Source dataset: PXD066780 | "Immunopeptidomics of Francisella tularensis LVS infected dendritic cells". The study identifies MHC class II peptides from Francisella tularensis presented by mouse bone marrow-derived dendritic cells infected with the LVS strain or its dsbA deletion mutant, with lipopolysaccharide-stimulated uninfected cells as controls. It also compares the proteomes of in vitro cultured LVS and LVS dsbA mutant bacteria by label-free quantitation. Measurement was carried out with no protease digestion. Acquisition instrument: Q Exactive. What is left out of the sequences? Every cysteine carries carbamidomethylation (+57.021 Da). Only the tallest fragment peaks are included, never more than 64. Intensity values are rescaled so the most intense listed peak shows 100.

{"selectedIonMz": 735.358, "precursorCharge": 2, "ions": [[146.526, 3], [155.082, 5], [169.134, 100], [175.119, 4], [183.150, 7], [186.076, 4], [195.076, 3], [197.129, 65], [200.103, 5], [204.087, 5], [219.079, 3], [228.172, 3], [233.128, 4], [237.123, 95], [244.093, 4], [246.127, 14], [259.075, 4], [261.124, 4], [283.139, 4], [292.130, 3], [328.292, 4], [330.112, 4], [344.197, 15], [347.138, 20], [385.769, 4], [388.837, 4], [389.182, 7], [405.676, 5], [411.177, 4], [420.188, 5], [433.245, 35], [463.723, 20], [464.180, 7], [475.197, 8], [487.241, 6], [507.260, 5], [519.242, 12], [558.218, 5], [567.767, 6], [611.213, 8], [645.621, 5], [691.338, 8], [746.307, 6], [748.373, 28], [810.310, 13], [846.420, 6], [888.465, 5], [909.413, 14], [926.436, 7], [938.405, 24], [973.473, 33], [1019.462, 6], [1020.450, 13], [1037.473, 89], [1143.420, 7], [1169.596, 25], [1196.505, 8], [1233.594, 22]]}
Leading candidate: VKDGYQM(ox)AQPVFA - confident, 99%
Formula: C66H100N16O20S
Share of listed intensity explained: 49%
Bonds covered: 6 of 12
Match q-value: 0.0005
Protein: Macrophage colony-stimulating factor 1 receptor (Csf1r, P09581)
Observed mass: 1468.701 Da
Peak annotations:
m/z 228.172: b2
m/z 237.123: y2
m/z 344.197: int(PVF)
m/z 347.138: int(QM(ox)A)
m/z 411.177: b7-NH3++
m/z 433.245: y4
m/z 464.180: int(DGYQ)
m/z 475.197: int(QM(ox)AQ)
m/z 519.242: b9++
m/z 567.767: b10++
m/z 691.338: b6
m/z 909.413: b8
m/z 973.473: b9-CH4SO
m/z 1019.462: b9-H2O
m/z 1020.450: b9-NH3
m/z 1037.473: b9
m/z 1169.596: b11-CH4SO
m/z 1233.594: b11